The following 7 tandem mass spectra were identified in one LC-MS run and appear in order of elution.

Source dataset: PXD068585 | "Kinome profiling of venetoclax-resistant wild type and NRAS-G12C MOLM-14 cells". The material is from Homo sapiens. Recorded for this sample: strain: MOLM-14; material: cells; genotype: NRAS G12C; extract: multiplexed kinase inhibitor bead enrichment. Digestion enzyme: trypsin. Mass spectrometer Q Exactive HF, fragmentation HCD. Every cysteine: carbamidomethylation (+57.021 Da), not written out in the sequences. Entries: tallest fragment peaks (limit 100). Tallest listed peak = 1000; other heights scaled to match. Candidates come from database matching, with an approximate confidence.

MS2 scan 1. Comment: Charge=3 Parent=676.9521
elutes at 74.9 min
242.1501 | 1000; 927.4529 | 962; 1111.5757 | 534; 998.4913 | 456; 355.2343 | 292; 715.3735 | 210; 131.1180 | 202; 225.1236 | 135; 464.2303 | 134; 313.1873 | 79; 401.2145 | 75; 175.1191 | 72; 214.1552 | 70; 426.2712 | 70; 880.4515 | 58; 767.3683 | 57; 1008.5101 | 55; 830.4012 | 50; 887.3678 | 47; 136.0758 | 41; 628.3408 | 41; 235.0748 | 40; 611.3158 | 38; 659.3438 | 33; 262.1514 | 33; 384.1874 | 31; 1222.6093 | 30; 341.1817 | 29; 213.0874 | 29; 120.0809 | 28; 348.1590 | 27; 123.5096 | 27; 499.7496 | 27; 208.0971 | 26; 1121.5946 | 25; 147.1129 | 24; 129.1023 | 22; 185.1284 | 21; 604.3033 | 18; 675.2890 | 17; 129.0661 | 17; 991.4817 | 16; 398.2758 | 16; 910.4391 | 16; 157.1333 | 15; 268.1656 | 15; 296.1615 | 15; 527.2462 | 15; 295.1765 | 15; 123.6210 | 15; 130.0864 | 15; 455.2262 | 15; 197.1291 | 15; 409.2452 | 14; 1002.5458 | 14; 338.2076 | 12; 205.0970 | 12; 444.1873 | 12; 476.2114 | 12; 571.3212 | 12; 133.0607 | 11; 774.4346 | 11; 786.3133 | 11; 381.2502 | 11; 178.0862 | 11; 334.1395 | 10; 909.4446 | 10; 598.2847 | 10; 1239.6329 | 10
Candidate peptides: {"FVM(ox)DGGYLDQPDNCPER": 0.90}
Marked peaks: 120.0809 [imm. F]; 136.0758 [imm. Y]; 175.1191 [y_1]; 384.1874 [y_3-NH3]; 401.2145 [y_3]; 444.1873 [y_7(2+)]; 675.2890 [y_5]; 786.3133 [b_7]; 887.3678 [y_7]
Probably co-isolated: IQIAPDSGGLPER/2 at m/z 676.86, with 242.1501 [b_2]; 355.2343 [b_3]; 426.2712 [b_4]; 571.3212 [y_5]; 628.3408 [y_6]; 715.3735 [y_7]; 830.4012 [y_8]; 927.4529 [y_9]; 998.4913 [y_10]; 1111.5757 [y_11]; 1239.6329 [y_12]

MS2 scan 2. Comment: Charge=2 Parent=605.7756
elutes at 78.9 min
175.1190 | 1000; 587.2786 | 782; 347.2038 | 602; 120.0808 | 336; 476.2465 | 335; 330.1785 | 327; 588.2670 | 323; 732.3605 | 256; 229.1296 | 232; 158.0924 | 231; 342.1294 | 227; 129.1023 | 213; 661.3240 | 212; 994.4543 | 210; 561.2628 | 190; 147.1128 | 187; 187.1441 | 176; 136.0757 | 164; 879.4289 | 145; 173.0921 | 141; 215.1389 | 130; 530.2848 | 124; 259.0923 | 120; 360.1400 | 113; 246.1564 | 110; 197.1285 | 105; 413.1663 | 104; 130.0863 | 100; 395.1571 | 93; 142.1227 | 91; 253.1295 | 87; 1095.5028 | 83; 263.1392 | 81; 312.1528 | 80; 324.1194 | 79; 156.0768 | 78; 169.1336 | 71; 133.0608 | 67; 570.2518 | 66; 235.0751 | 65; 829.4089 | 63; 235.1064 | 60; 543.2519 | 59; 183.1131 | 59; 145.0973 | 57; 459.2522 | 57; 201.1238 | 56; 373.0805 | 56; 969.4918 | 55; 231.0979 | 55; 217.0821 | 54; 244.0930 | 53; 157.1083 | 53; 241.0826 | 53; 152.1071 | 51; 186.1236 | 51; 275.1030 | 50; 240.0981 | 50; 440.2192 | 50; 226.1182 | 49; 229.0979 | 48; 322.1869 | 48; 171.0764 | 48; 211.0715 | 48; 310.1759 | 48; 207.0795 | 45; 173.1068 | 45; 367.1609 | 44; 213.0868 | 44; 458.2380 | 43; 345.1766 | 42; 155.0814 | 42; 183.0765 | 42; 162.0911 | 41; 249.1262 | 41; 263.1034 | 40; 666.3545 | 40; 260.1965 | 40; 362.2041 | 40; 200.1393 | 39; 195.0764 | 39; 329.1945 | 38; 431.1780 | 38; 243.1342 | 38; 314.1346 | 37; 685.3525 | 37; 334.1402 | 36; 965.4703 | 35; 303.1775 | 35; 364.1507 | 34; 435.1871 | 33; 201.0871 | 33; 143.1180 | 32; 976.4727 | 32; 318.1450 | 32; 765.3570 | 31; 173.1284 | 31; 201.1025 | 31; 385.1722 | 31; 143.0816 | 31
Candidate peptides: {"M(ox)SFYNELYK": 0.90}
Marked peaks: 120.0808 [imm. F]; 129.1023 [y_1-H2O]; 130.0863 [y_1-NH3]; 136.0757 [imm. Y]; 147.1128 [y_1]; 171.0764 [b_2-CH4SO]; 207.0795 [a_2]; 235.0751 [b_2]; 310.1759 [y_2]; 318.1450 [b_3-CH4SO]; 829.4089 [y_6]; 976.4727 [y_7]
Probably co-isolated: LTDFAMAHFR/2 at m/z 604.80, with 175.1190 [y_1]; 215.1389 [b_2]; 322.1869 [y_2]; 530.2848 [y_4]; 661.3240 [y_5]; 732.3605 [y_6]; 879.4289 [y_7]; 994.4543 [y_8]; 1095.5028 [y_9]

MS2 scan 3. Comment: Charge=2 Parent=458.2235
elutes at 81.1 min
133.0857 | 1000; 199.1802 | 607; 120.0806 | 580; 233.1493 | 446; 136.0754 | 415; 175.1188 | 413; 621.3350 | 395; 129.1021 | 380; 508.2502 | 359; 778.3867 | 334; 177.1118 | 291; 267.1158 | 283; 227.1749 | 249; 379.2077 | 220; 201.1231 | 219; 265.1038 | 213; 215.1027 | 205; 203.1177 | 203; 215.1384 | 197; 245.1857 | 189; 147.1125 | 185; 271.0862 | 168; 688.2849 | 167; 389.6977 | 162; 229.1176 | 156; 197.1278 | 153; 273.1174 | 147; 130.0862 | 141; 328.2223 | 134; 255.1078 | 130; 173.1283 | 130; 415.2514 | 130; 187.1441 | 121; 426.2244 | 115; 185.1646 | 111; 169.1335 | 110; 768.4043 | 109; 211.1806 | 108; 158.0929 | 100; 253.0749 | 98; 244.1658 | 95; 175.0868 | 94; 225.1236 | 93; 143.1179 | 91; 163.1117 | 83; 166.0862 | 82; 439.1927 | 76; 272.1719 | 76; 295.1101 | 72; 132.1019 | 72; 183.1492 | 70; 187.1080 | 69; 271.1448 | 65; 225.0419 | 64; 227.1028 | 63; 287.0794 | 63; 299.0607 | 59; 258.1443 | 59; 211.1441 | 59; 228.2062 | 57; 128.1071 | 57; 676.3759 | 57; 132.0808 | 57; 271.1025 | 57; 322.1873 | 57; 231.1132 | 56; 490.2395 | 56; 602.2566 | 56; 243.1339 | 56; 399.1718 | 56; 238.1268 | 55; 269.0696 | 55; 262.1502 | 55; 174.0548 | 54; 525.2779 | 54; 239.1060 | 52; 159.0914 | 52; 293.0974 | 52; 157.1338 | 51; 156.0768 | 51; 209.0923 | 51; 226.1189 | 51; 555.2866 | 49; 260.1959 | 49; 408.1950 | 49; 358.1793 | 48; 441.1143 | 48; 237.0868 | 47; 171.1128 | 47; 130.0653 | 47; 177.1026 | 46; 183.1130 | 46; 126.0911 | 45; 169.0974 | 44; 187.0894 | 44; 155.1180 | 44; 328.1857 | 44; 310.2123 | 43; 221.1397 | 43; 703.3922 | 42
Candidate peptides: {"M(ox)FLEGFR": 0.99}
Marked peaks: 120.0806 [imm. F]; 158.0929 [y_1-NH3]; 175.1188 [y_1]; 231.1132 [b_2-CH4SO]; 267.1158 [a_2]; 295.1101 [b_2]; 322.1873 [y_2]; 379.2077 [y_3]; 408.1950 [b_3]; 426.2244 [precursor-CH4SO(2+)]; 490.2395 [y_4-H2O]; 508.2502 [y_4]; 621.3350 [y_5]; 768.4043 [y_6]

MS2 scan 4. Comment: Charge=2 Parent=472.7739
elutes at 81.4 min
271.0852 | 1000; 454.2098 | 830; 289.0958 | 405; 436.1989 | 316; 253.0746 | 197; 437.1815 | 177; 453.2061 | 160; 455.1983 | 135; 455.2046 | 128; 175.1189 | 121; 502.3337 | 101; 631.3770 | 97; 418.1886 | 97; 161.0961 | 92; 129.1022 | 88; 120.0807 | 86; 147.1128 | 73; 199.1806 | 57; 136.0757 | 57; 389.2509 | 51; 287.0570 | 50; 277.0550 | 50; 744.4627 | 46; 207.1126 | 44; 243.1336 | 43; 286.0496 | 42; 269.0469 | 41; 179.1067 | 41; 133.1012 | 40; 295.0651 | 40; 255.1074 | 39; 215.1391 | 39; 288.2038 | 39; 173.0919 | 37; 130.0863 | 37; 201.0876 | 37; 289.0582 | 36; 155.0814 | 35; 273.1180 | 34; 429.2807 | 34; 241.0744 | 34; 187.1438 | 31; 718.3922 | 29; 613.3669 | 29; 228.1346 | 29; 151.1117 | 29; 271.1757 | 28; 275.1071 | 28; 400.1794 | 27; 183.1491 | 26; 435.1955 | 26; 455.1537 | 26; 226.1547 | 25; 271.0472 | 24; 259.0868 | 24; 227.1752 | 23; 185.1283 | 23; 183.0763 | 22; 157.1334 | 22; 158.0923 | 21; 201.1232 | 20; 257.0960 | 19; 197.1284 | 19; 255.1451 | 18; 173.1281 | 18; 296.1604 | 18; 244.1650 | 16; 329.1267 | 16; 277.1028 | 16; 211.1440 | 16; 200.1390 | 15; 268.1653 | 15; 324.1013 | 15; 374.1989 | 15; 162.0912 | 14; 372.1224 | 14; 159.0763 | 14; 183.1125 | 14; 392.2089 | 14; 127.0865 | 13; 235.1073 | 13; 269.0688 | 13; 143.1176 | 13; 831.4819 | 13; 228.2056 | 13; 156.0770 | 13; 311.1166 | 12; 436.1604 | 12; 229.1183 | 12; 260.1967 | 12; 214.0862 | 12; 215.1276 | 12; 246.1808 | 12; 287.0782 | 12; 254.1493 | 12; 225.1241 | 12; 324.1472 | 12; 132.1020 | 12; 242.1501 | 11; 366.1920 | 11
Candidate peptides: {"EALELTLR": 0.90}
Marked peaks: 158.0923 [y_1-NH3]; 173.0919 [a_2]; 175.1189 [y_1]; 183.0763 [b_2-H2O]; 201.0876 [b_2]; 271.1757 [y_2-NH3]; 288.2038 [y_2]; 296.1604 [b_3-H2O]; 389.2509 [y_3]; 502.3337 [y_4]; 613.3669 [y_5-H2O]; 631.3770 [y_5]; 744.4627 [y_6]

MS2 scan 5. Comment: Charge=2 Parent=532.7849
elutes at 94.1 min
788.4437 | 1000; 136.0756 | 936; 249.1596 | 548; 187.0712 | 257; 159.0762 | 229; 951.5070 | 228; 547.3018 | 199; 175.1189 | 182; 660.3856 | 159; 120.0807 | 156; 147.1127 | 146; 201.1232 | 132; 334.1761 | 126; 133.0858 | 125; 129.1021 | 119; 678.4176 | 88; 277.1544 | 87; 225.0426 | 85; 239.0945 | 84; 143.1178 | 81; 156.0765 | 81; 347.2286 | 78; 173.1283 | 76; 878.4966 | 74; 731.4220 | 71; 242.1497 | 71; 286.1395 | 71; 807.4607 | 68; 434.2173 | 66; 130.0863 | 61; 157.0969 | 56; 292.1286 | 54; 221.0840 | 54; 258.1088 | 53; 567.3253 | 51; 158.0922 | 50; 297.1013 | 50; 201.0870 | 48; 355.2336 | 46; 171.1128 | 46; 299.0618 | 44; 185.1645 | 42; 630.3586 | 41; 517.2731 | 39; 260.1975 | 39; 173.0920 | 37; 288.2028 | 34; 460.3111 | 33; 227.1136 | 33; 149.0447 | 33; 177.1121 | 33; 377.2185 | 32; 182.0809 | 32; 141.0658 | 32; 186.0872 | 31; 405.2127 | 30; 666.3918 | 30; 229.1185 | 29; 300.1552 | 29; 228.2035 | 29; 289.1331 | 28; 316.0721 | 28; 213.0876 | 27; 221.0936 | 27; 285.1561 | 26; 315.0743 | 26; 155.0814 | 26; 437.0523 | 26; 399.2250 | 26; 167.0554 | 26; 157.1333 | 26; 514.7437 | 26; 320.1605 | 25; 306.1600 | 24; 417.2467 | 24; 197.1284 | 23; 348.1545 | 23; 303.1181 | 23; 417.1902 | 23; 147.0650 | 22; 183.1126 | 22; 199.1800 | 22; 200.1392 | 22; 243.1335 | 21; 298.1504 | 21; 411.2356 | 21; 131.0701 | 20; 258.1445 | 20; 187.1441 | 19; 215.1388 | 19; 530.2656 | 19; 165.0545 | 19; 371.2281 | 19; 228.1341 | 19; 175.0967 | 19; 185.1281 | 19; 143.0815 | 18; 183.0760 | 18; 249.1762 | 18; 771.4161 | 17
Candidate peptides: {"DAAEFAISIK": 0.99}
Marked peaks: 120.0807 [imm. F]; 129.1021 [y_1-H2O]; 130.0863 [y_1-NH3]; 147.1127 [y_1]; 159.0762 [a_2]; 187.0712 [b_2]; 258.1088 [b_3]; 260.1975 [y_2]; 347.2286 [y_3]; 460.3111 [y_4]; 678.4176 [y_6]; 807.4607 [y_7]; 878.4966 [y_8]
Probably co-isolated: LYGAILQMR/2 at m/z 532.80, with 175.1189 [y_1]; 277.1544 [b_2]; 306.1600 [y_2]; 334.1761 [b_3]; 405.2127 [b_4]; 434.2173 [y_3]; 547.3018 [y_4]; 660.3856 [y_5]; 731.4220 [y_6]; 788.4437 [y_7]; 951.5070 [y_8]

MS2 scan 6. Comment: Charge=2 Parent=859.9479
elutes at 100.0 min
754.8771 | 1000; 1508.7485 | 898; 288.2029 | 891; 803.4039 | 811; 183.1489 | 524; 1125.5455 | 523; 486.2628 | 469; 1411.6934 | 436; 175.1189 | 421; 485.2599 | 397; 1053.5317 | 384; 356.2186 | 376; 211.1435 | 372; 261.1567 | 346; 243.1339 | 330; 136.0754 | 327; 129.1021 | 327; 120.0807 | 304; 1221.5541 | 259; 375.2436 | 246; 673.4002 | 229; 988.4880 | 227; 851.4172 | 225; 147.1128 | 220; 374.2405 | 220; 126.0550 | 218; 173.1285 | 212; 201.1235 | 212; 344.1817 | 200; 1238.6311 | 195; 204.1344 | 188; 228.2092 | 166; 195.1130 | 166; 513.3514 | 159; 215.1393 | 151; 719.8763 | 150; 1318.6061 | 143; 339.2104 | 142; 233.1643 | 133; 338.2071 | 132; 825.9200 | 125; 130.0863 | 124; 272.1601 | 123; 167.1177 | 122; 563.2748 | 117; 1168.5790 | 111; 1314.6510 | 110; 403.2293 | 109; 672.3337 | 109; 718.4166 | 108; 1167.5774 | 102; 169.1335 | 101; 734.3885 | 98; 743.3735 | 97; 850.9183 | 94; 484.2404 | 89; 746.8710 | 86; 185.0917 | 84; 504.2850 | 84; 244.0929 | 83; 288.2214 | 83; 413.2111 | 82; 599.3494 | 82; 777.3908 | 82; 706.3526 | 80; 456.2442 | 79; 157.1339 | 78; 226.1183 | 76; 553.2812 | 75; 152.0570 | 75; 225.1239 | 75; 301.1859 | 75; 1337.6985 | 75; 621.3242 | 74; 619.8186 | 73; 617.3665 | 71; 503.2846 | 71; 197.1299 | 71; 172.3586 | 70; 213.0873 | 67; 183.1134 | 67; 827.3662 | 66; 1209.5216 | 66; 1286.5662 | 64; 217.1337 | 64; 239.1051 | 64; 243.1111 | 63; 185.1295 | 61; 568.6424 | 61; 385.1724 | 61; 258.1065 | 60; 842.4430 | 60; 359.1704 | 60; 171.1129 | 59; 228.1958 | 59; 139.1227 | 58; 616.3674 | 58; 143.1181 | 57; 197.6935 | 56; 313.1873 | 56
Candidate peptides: {"IPPPFNPNVAGPDDIR": 0.99}
Marked peaks: 120.0807 [imm. F]; 175.1189 [y_1]; 183.1489 [a_2]; 211.1435 [b_2]; 226.1183 [AGP internal]; 288.2029 [y_2]; 359.1704 [PFN internal]; 403.2293 [y_3]; 413.2111 [y_8-NH3(2+)]; 672.3337 [y_6]; 706.3526 [y_13(2+)]; 743.3735 [y_7]; 754.8771 [y_14(2+)]; 803.4039 [y_15(2+)]; 842.4430 [y_8]; 1053.5317 [y_10]; 1167.5774 [y_11]; 1168.5790 [y_11 13C]; 1314.6510 [y_12]; 1411.6934 [y_13]; 1508.7485 [y_14]

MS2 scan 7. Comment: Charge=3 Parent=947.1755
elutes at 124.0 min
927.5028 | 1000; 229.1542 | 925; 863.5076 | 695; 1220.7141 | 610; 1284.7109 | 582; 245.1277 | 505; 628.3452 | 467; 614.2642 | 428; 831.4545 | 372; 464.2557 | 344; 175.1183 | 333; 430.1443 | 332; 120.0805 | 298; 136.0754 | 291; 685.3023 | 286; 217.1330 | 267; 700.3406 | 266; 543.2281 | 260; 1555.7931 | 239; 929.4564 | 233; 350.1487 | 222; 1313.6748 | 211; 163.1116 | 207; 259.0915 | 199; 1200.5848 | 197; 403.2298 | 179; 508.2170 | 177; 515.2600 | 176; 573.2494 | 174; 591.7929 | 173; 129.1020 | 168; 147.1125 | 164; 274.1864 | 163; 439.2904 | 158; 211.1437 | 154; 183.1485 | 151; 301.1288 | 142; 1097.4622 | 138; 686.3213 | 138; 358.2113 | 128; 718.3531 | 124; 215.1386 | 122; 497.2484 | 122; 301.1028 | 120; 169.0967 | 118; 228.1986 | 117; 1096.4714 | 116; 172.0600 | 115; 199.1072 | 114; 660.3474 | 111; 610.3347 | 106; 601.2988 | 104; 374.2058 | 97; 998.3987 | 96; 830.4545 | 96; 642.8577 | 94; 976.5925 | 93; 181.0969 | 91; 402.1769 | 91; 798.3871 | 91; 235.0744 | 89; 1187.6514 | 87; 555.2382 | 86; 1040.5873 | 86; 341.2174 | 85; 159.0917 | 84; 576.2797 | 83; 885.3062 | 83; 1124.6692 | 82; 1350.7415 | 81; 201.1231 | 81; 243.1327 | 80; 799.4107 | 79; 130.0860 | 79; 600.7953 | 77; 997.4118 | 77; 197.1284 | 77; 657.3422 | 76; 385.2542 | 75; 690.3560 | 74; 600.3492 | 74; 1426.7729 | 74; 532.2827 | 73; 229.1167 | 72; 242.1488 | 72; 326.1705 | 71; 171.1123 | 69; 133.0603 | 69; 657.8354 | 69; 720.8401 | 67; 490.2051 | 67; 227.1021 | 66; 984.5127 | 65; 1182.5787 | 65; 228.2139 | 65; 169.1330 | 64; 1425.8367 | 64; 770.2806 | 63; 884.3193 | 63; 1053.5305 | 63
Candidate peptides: {"YHTLIPTTGSEILEPFLPAVQM(ox)PIR": 0.99}
Marked peaks: 120.0805 [imm. F]; 136.0754 [imm. Y]; 175.1183 [y_1]; 301.1288 [b_2]; 358.2113 [PFL internal]; 385.2542 [y_3]; 402.1769 [b_3]; 464.2557 [b_8(2+)]; 497.2484 [b_4-H2O]; 515.2600 [b_4]; 532.2827 [y_4]; 573.2494 [PTTGSE internal]; 591.7929 [b_11-H2O(2+)]; 600.3492 [a_5]; 600.7953 [b_11(2+)]; 601.2988 [b_11(2+) 13C]; 610.3347 [b_5-H2O]; 628.3452 [b_5]; 642.8577 [y_11(2+)]; 657.3422 [b_12(2+)]; 660.3474 [y_5]; 830.4545 [y_7]; 863.5076 [y_8-CH4SO]; 927.5028 [b_8]; 976.5925 [y_9-CH4SO]; 984.5127 [b_9]; 1040.5873 [y_9]; 1053.5305 [b_10-H2O]; 1182.5787 [b_11-H2O]; 1187.6514 [y_10]; 1200.5848 [b_11]; 1220.7141 [y_11-CH4SO]; 1284.7109 [y_11]; 1313.6748 [b_12]; 1555.7931 [b_14]